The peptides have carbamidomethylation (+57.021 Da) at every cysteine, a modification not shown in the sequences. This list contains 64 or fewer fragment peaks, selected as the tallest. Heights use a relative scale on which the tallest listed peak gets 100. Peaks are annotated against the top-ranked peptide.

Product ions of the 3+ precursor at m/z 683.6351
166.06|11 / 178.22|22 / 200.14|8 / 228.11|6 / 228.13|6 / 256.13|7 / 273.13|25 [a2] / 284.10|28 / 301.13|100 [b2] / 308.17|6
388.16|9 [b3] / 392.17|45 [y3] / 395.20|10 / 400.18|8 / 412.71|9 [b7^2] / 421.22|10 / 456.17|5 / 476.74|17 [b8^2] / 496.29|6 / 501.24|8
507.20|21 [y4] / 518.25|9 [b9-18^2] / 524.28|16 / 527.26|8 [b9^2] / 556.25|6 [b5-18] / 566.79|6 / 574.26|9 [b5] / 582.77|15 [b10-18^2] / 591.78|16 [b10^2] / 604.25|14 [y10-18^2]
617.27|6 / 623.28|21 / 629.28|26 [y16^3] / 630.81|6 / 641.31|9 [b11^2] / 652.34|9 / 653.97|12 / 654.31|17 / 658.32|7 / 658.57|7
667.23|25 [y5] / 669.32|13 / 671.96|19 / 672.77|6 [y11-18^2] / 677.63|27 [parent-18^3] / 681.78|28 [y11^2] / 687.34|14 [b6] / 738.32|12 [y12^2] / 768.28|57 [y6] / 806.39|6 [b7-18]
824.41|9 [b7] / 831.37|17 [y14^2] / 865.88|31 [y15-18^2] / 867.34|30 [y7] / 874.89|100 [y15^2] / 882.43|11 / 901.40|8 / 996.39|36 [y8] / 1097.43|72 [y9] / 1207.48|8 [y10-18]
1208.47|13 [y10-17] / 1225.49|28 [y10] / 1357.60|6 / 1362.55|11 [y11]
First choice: YHSSVLHQTEVTCN[+0.9840]GCR
Reliability: 0.99
Competing matches: n/a
Mods: deamidation on N14; Matched intensity: 74%; Cleavages seen: 13 of 16; Observed mass: 2047.883 Da

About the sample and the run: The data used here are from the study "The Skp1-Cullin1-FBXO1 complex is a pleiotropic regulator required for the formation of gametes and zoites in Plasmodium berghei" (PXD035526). Sampled organism(s): Plasmodium berghei anka. Sample details: strain: ANKA; extract: anti-HA co-immunoprecipitation.